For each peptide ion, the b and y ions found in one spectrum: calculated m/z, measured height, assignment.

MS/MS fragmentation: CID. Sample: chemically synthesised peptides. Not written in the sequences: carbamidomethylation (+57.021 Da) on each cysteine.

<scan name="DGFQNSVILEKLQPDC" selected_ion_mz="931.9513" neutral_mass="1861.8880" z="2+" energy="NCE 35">
<mzs>294.0754 391.1282 501.7499 519.1868 562.2256 616.3195 632.2708 736.8908 748.3260 760.3658 772.3929 785.4172 842.9307 845.9271 861.4101 874.4378 889.4084 974.4942 1002.4924 1103.5367 1115.5765 1214.6449 1231.6317 1301.6770 1344.7158 1415.7198 1472.7744</mzs>
<intensities>40 660 20 50 10 20 30 40 50 250 10 10 70 20 90 30 170 60 260 130 290 30 30 30 140 30 1000</intensities>
<ann>"y2" "y3" "y8 2+" "y4" "b5" "b11 2+" "y5" "b13 2+" "b7" "y6" "y13 2+" "b14 2+" "b15 2+" "y14 2+" "b8" "y15 2+" "y7" "b9" "y8" "b10" "y9" "y10" "b11" "y11" "b12" "y12" "b13"</ann>
</scan>

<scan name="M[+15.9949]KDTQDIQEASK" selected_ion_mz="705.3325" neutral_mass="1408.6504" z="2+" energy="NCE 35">
<mzs>234.1448 276.1376 305.1819 391.1646 434.2245 492.2122 562.2831 588.7637 620.2708 632.2797 675.3672 735.2978 790.3941 848.3818 918.4527 976.4404 1019.5004 1105.4830 1134.5273 1176.5201 1263.5521</mzs>
<intensities>80 240 200 200 240 120 360 40 160 200 800 360 480 280 240 200 680 200 1000 200 120</intensities>
<ann>"y2" "b2" "y3" "b3" "y4" "b4" "y5" "b10 2+" "b5" "b11 2+" "y6" "b6" "y7" "b7" "y8" "b8" "y9" "b9" "y10" "b10" "b11"</ann>
</scan>

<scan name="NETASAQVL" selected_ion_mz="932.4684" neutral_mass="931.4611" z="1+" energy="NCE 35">
<mzs>503.2096 517.2980 574.2467 588.3351 689.3828 702.3053 801.3737</mzs>
<intensities>20 40 80 20 70 200 1000</intensities>
<ann>"b5" "y5" "b6" "y6" "y7" "b7" "b8"</ann>
</scan>

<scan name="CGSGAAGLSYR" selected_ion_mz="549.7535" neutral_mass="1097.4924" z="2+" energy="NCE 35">
<mzs>175.1190 218.0594 305.0914 338.1823 362.1129 397.7114 425.2143 433.1500 441.2274 469.7382 504.1871 538.2984 561.2086 595.3198 666.3569 674.2927 737.3940 761.3246 794.4155 881.4476 924.3880 938.4690</mzs>
<intensities>40 160 230 140 50 20 590 250 40 30 240 160 20 980 1000 110 250 40 530 340 20 50</intensities>
<ann>"y1" "b2" "b3" "y2" "b4" "y8 2+" "y3" "b5" "y9 2+" "y10 2+" "b6" "y4" "b7" "y5" "y6" "b8" "y7" "b9" "y8" "y9" "b10" "y10"</ann>
</scan>

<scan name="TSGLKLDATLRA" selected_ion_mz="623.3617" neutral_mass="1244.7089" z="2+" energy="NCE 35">
<mzs>246.1084 359.1925 393.7214 444.2691 460.2878 487.2875 500.8111 529.3218 531.3250 572.8379 578.8379 600.3715 646.3519 715.3985 759.4359 786.4356 887.5309 1000.5673 1057.6365</mzs>
<intensities>110 130 20 240 110 80 90 430 560 160 470 330 580 260 1000 40 440 50 50</intensities>
<ann>"b3" "b4" "b8 2+" "y8 2+" "y4" "b5" "y9 2+" "y10 2+" "y5" "y11 2+" "b11 2+" "b6" "y6" "b7" "y7" "b8" "y8" "b10" "y10"</ann>
</scan>

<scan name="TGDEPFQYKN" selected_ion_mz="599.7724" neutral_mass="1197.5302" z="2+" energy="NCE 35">
<mzs>261.1557 274.1034 398.7030 403.1460 424.2191 463.2243 500.1987 520.7378 533.7457 549.2485 552.2776 647.2672 699.3461 775.3257 796.3988 925.4414 938.3890 1040.4684 1066.4840 1097.4899</mzs>
<intensities>190 230 60 370 370 40 60 50 240 50 150 120 60 230 1000 150 290 80 110 20</intensities>
<ann>"y2" "b3" "y6 2+" "b4" "y3" "y7 2+" "b5" "y8 2+" "b9 2+" "y9 2+" "y4" "b6" "y5" "b7" "y6" "y7" "b8" "y8" "b9" "y9"</ann>
</scan>

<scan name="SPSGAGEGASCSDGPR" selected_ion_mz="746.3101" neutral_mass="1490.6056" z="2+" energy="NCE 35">
<mzs>272.1241 329.1456 400.1827 444.2201 453.6903 457.2041 531.2521 546.7224 586.2467 610.7516 643.2682 654.2677 691.2828 702.7941 714.3053 778.3148 801.3373 849.3519 906.3734 961.3680 1035.4160 1048.4000 1092.4375 1163.4270 1220.4484 1307.5281 1317.5012</mzs>
<intensities>40 420 120 40 40 40 110 40 220 70 50 220 210 240 160 600 40 220 1000 40 220 20 760 450 220 130 10</intensities>
<ann>"b3" "b4" "b5" "y4" "y9 2+" "b6" "y5" "y11 2+" "b7" "y13 2+" "b8" "y14 2+" "y6" "y15 2+" "b9" "y7" "b10" "y8" "y9" "b11" "y10" "b12" "y11" "b13" "b14" "y14" "b15"</ann>
</scan>

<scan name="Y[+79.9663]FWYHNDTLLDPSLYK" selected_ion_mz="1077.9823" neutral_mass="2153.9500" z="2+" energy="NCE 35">
<mzs>310.1761 423.2602 510.2922 577.1847 607.3450 708.3619 722.3719 740.2480 774.8134 789.8936 835.4560 877.3069 882.9332 923.3978 948.5400 956.4674 991.3499 1004.9295 1049.5878 1106.3768 1164.6146 1207.4244 1278.6576 1320.5085 1415.7166 1433.5925 1548.6195 1578.7799 1845.7883</mzs>
<intensities>20 30 30 130 1000 30 130 20 10 50 70 90 130 20 50 20 60 20 110 120 60 20 130 40 160 220 1000 60 10</intensities>
<ann>"y2" "y3" "y4" "b3" "y5" "y12 2+" "y6" "b4" "b11 2+" "y13 2+" "y7" "b5" "y14 2+" "b14 2+" "y8" "y15 2+" "b6" "b15 2+" "y9" "b7" "y10" "b8" "y11" "b9" "y12" "b10" "b11" "y13" "b14"</ann>
</scan>

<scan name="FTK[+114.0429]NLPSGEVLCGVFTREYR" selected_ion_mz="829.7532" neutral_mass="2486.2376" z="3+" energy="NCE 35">
<mzs>338.1823 491.2613 605.3042 700.3612 718.3882 793.3932 808.9087 815.4410 885.4356 941.9777 998.9991 1075.5386 1120.0680</mzs>
<intensities>30 30 10 50 80 30 10 10 1000 70 130 30 20</intensities>
<ann>"y2" "b3" "b4" "y11 2+" "b5" "y13 2+" "b14 2+" "b6" "y15 2+" "y16 2+" "y17 2+" "b18 2+" "y18 2+"</ann>
</scan>

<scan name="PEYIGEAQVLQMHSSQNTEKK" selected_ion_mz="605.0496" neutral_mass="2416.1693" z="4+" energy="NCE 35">
<mzs>227.1026 275.2078 390.1660 439.8787 477.5734 503.2500 505.2980 510.5962 529.7649 553.2824 560.2715 576.9614 595.2852 619.3409 619.9756 638.9828 659.3145 676.6775 689.3141 715.8564 731.0319 748.8638 757.6952 760.3512 765.3907 774.0461 829.4200 834.4316 864.9385 888.4098 921.4636 957.9705 987.4782</mzs>
<intensities>40 30 60 20 120 130 20 50 40 30 40 130 110 20 10 90 260 70 300 1000 80 10 30 80 760 20 250 10 80 200 10 90 70</intensities>
<ann>"b2" "y2" "b3" "y11 3+" "y12 3+" "b4" "y4" "y13 3+" "y9 2+" "y14 3+" "b5" "y15 3+" "y10 2+" "y5" "y16 3+" "y17 3+" "y11 2+" "y18 3+" "b6" "y12 2+" "y19 3+" "b13 2+" "b20 3+" "b7" "y13 2+" "y20 3+" "y14 2+" "y7" "y15 2+" "b8" "y8" "y17 2+" "b9"</ann>
</scan>

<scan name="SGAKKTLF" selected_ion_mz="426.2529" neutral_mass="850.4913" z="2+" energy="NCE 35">
<mzs>145.0608 166.0863 172.6001 216.0979 279.1703 287.1714 318.7076 344.1928 354.2262 380.2180 382.7369 472.2878 508.3130 573.3355 636.4079 686.4196 707.4450 764.4665</mzs>
<intensities>160 560 10 80 140 20 20 1000 390 20 430 260 180 170 180 610 90 10</intensities>
<ann>"b2" "y1" "b4 2+" "b3" "y2" "b6 2+" "y5 2+" "b4" "y6 2+" "y3" "y7 2+" "b5" "y4" "b6" "y5" "b7" "y6" "y7"</ann>
</scan>

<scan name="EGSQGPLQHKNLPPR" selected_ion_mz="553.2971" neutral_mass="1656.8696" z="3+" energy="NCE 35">
<mzs>274.1034 362.7269 369.2245 402.1619 431.2563 459.1834 467.7225 482.3085 495.2856 531.7700 588.7914 596.3515 600.3540 628.8647 645.3335 692.8940 693.8599 724.4464 736.4100 742.3862 764.9208 934.4377</mzs>
<intensities>30 149 224 30 239 45 30 90 75 104 30 179 373 1000 104 104 15 45 104 15 45 15</intensities>
<ann>"b3" "y6 2+" "y3" "b4" "y7 2+" "b5" "b9 2+" "y4" "y8 2+" "b10 2+" "b11 2+" "y5" "y10 2+" "y11 2+" "b12 2+" "y12 2+" "b13 2+" "y6" "y13 2+" "b14 2+" "y14 2+" "b9"</ann>
</scan>

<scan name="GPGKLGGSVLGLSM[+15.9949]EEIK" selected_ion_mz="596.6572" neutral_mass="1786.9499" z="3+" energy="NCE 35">
<mzs>227.1446 260.1969 284.1661 333.1624 340.1979 377.2163 389.2395 433.2204 433.7584 453.2820 462.2691 510.3035 518.2820 562.3271 567.3250 635.8448 654.3569 665.3174 668.3448 700.3661 724.8869 752.3495 753.4254 764.8875 817.4451 821.4294 865.4335 866.5094 922.4550 923.5309 1035.5391 1036.6150</mzs>
<intensities>20 140 30 10 310 140 60 100 560 250 450 230 750 250 60 80 40 230 10 120 30 760 710 320 50 1000 200 320 710 480 90 70</intensities>
<ann>"b5 2+" "y2" "b7 2+" "y5 2+" "b4" "b9 2+" "y3" "y7 2+" "b10 2+" "b5" "b11 2+" "b6" "y4" "b13 2+" "b7" "b14 2+" "b8" "y5" "y13 2+" "b15 2+" "y14 2+" "y6" "b9" "b16 2+" "y16 2+" "b17 2+" "y7" "b10" "y8" "b11" "y9" "b12"</ann>
</scan>

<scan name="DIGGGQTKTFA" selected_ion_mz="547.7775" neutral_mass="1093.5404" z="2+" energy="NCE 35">
<mzs>229.1183 237.1234 286.1397 338.1711 343.1612 400.1827 429.7194 433.7220 466.2660 503.2536 528.2413 567.3137 629.2889 695.3723 752.3937 757.3839 809.4152 858.4316 866.4366 1005.5000</mzs>
<intensities>118 177 20 78 39 39 98 216 59 1000 59 98 78 39 59 255 59 647 529 59</intensities>
<ann>"b2" "y2" "b3" "y3" "b4" "b5" "b9 2+" "y9 2+" "y4" "b10 2+" "b6" "y5" "b7" "y6" "y7" "b8" "y8" "b9" "y9" "b10"</ann>
</scan>